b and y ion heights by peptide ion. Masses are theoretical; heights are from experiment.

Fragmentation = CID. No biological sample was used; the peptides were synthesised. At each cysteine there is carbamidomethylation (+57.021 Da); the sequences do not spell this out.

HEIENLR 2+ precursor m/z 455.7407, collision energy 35
175.119 ... 4 (y1)
267.109 ... 43 (b2)
288.203 ... 2 (y2)
368.685 ... 1 (b6^2+)
380.193 ... 5 (b3)
402.246 ... 14 (y3)
509.235 ... 6 (b4)
531.289 ... 22 (y4)
623.278 ... 3 (b5)
644.373 ... 100 (y5)
736.362 ... 5 (b6)
773.415 ... 70 (y6)

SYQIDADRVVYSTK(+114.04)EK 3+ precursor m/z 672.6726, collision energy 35
251.103 ... 9 (b2)
276.155 ... 2 (y2)
353.690 ... 1 (y5^2+)
379.161 ... 13 (b3)
435.222 ... 10 (y6^2+)
475.222 ... 9 (b8^2+)
484.756 ... 8 (y7^2+)
492.245 ... 9 (b4)
518.293 ... 9 (y3)
524.757 ... 21 (b9^2+)
534.290 ... 5 (y8^2+)
574.291 ... 27 (b10^2+)
607.272 ... 9 (b5)
612.341 ... 11 (y9^2+)
619.341 ... 12 (y4)
655.822 ... 42 (b11^2+)
678.309 ... 2 (b6)
699.338 ... 6 (b12^2+)
705.373 ... 14 (y11^2+)
706.373 ... 32 (y5)
749.862 ... 2 (b13^2+)
762.886 ... 40 (y12^2+)
793.336 ... 4 (b7)
819.428 ... 100 (y13^2+)
869.436 ... 60 (y6)
870.931 ... 21 (b14^2+)
883.458 ... 89 (y14^2+)
935.453 ... 9 (b15^2+)
949.437 ... 6 (b8)
964.989 ... 2 (y15^2+)
968.505 ... 11 (y7)
1048.506 ... 15 (b9)
1147.574 ... 7 (b10)
1310.638 ... 2 (b11)

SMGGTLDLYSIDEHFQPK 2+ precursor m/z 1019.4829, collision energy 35
372.224 ... 3 (y3)
519.293 ... 8 (y4)
547.254 ... 2 (b6)
656.352 ... 16 (y5)
662.281 ... 7 (b7)
688.846 ... 2 (y11^2+)
746.359 ... 3 (y12^2+)
775.365 ... 5 (b8)
785.394 ... 32 (y6)
802.901 ... 8 (y13^2+)
833.875 ... 1 (b15^2+)
853.425 ... 6 (y14^2+)
881.936 ... 11 (y15^2+)
897.904 ... 1 (b16^2+)
900.421 ... 50 (y7)
910.447 ... 43 (y16^2+)
938.429 ... 9 (b9)
946.430 ... 1 (b17^2+)
975.967 ... 2 (y17^2+)
1013.505 ... 1 (y8)
1100.537 ... 100 (y9)
1138.545 ... 2 (b11)
1253.572 ... 8 (b12)
1263.600 ... 80 (y10)
1376.684 ... 41 (y11)
1382.614 ... 2 (b13)
1491.711 ... 36 (y12)
1519.673 ... 11 (b14)
1604.796 ... 8 (y13)
1666.742 ... 12 (b15)
1794.800 ... 38 (b16)
1819.886 ... 2 (y16)

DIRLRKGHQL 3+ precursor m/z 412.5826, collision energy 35
260.160 ... 10 (y2)
327.706 ... 7 (b5^2+)
391.753 ... 47 (b6^2+)
397.219 ... 67 (y3)
488.794 ... 100 (b8^2+)
498.303 ... 10 (b4)
504.315 ... 27 (y8^2+)
552.823 ... 27 (b9^2+)

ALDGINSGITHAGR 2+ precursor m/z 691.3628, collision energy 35
232.140 ... 5 (y2)
300.155 ... 4 (b3)
303.178 ... 11 (y3)
356.198 ... 3 (y7^2+)
357.177 ... 15 (b4)
399.714 ... 2 (y8^2+)
440.236 ... 22 (y4)
456.736 ... 12 (y9^2+)
470.261 ... 8 (b5)
513.278 ... 8 (y10^2+)
540.278 ... 4 (b11^2+)
541.284 ... 100 (y5)
575.796 ... 2 (b12^2+)
584.304 ... 8 (b6)
599.302 ... 37 (y12^2+)
604.307 ... 2 (b13^2+)
654.368 ... 15 (y6)
655.844 ... 12 (y13^2+)
671.336 ... 7 (b7)
711.390 ... 32 (y7)
728.357 ... 3 (b8)
798.422 ... 36 (y8)
841.441 ... 5 (b9)
912.465 ... 83 (y9)
942.489 ... 4 (b10)
1025.549 ... 6 (y10)
1079.548 ... 10 (b11)
1082.570 ... 5 (y11)
1150.585 ... 10 (b12)
1197.597 ... 8 (y12)
1207.607 ... 4 (b13)

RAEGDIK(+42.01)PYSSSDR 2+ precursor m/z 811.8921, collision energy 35
290.146 ... 1 (y2)
357.188 ... 11 (b3)
377.178 ... 2 (y3)
414.210 ... 4 (b4)
464.210 ... 2 (y4)
491.235 ... 1 (y8^2+)
529.237 ... 89 (b5)
551.242 ... 6 (y5)
623.807 ... 1 (b11^2+)
642.321 ... 10 (b6)
698.323 ... 1 (y12^2+)
714.305 ... 4 (y6)
733.842 ... 1 (y13^2+)
981.464 ... 7 (y8)
1072.542 ... 6 (b9)
1094.548 ... 100 (y9)
1159.574 ... 3 (b10)
1209.575 ... 1 (y10)
1246.606 ... 2 (b11)
1266.596 ... 18 (y11)
1333.638 ... 1 (b12)
1395.639 ... 2 (y12)
1448.665 ... 41 (b13)
1466.676 ... 9 (y13)

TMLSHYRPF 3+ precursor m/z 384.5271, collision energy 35
233.095 ... 9 (b2)
285.639 ... 1 (b5^2+)
360.185 ... 9 (y5^2+)
367.171 ... 6 (b6^2+)
403.701 ... 6 (y6^2+)
460.243 ... 100 (y7^2+)
525.763 ... 19 (y8^2+)
582.303 ... 4 (y4)

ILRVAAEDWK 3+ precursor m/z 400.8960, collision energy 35
147.113 ... 1 (y1)
227.175 ... 25 (b2)
277.195 ... 5 (b5^2+)
312.713 ... 4 (b6^2+)
324.653 ... 4 (y5^2+)
333.192 ... 33 (y2)
377.235 ... 4 (b7^2+)
434.748 ... 25 (b8^2+)
448.219 ... 5 (y3)
482.345 ... 3 (b4)
487.756 ... 100 (y8^2+)
527.788 ... 1 (b9^2+)
544.298 ... 70 (y9^2+)
553.382 ... 7 (b5)
577.262 ... 8 (y4)
624.419 ... 5 (b6)
648.299 ... 8 (y5)

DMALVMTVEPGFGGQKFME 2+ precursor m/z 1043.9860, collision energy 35
318.112 ... 3 (b3)
426.169 ... 2 (y3)
431.196 ... 5 (b4)
530.264 ... 10 (b5)
554.264 ... 5 (y4)
613.779 ... 7 (y11^2+)
661.305 ... 7 (b6)
663.313 ... 1 (y12^2+)
682.323 ... 1 (y5)
713.837 ... 5 (y13^2+)
739.344 ... 3 (y6)
762.352 ... 7 (b7)
779.357 ... 2 (y14^2+)
796.366 ... 12 (y7)
828.892 ... 3 (y15^2+)
831.405 ... 2 (b16^2+)
861.421 ... 13 (b8)
885.434 ... 4 (y16^2+)
904.939 ... 24 (b17^2+)
920.952 ... 4 (y17^2+)
943.434 ... 6 (y8)
970.459 ... 33 (b18^2+)
986.472 ... 2 (y18^2+)
990.463 ... 26 (b9)
1000.456 ... 6 (y9)
1097.508 ... 100 (y10)
1144.538 ... 2 (b11)
1226.551 ... 49 (y11)
1291.606 ... 4 (b12)
1325.620 ... 10 (y12)
1348.628 ... 2 (b13)
1426.667 ... 16 (y13)
1533.708 ... 3 (b15)
1557.708 ... 13 (y14)
1656.776 ... 4 (y15)
1661.803 ... 4 (b16)
1808.871 ... 4 (b17)

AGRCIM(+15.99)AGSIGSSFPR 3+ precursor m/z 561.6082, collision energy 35
175.119 ... 2 (y1)
272.172 ... 7 (y2)
353.162 ... 5 (b6^2+)
382.208 ... 6 (y7^2+)
388.681 ... 5 (b7^2+)
417.191 ... 11 (b8^2+)
419.240 ... 16 (y3)
425.725 ... 3 (y8^2+)
445.198 ... 4 (b4)
454.235 ... 2 (y9^2+)
460.707 ... 25 (b9^2+)
489.754 ... 2 (y10^2+)
506.272 ... 11 (y4)
517.250 ... 33 (b10^2+)
545.760 ... 11 (b11^2+)
589.276 ... 6 (b12^2+)
593.304 ... 26 (y5)
632.792 ... 16 (b13^2+)
650.326 ... 100 (y6)
699.829 ... 1 (y13^2+)
705.317 ... 4 (b6)
706.326 ... 9 (b14^2+)
754.853 ... 2 (b15^2+)
763.410 ... 9 (y7)
776.354 ... 3 (b7)
833.376 ... 5 (b8)
850.442 ... 5 (y8)
907.463 ... 3 (y9)
920.408 ... 7 (b9)
978.500 ... 2 (y10)

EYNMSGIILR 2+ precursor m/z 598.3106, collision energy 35
175.119 ... 3 (y1)
288.203 ... 27 (y2)
293.113 ... 5 (b2)
401.287 ... 96 (y3)
407.156 ... 8 (b3)
452.258 ... 5 (y8^2+)
514.371 ... 11 (y4)
533.789 ... 2 (y9^2+)
538.197 ... 8 (b4)
571.393 ... 68 (y5)
625.229 ... 6 (b5)
658.425 ... 100 (y6)
682.250 ... 1 (b6)
789.465 ... 20 (y7)
795.334 ... 6 (b7)
903.508 ... 28 (y8)
908.418 ... 5 (b8)
1021.502 ... 4 (b9)

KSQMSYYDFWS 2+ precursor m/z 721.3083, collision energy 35
292.129 ... 14 (y2)
344.193 ... 2 (b3)
439.198 ... 2 (y3)
475.233 ... 8 (b4)
554.225 ... 4 (y4)
562.265 ... 13 (b5)
575.747 ... 5 (b9^2+)
668.787 ... 100 (b10^2+)
725.329 ... 2 (b6)
880.351 ... 5 (y6)
888.392 ... 14 (b7)
967.383 ... 3 (y7)
1003.419 ... 12 (b8)
1150.487 ... 53 (b9)

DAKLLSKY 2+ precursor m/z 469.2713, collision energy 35
182.081 ... 22 (y1)
187.071 ... 6 (b2)
310.176 ... 8 (y2)
315.166 ... 6 (b3)
376.239 ... 31 (y6^2+)
378.734 ... 8 (b7^2+)
397.208 ... 19 (y3)
411.758 ... 100 (y7^2+)
428.250 ... 26 (b4)
510.292 ... 30 (y4)
541.334 ... 25 (b5)
623.376 ... 42 (y5)
628.366 ... 21 (b6)
751.471 ... 8 (y6)
756.461 ... 28 (b7)